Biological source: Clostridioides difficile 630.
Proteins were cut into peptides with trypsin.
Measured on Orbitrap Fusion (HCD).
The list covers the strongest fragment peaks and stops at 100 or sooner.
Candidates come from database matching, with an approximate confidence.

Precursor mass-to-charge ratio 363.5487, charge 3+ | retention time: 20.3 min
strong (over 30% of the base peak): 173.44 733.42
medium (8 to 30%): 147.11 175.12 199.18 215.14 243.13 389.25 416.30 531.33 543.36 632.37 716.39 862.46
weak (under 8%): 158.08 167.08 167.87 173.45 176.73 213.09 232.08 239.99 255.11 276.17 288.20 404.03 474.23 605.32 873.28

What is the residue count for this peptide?
Number of residues: 9.

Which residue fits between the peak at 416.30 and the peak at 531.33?
The gap amounts to 115.03; the matching residue is aspartate (D) at residue mass 115.03.

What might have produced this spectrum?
{"ILETTDRIK": "firm, 99%"}

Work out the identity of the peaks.
147.11 -> y1, 199.18 -> a2, 416.30 -> y3, 474.23 -> TTDR internal, 531.33 -> y4, 632.37 -> y5, 716.39 -> y6-NH3, 733.42 -> y6, 862.46 -> y7

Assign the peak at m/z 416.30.
Peak m/z 416.30 -> y3: the last 3 residues (RIK), charge 1+.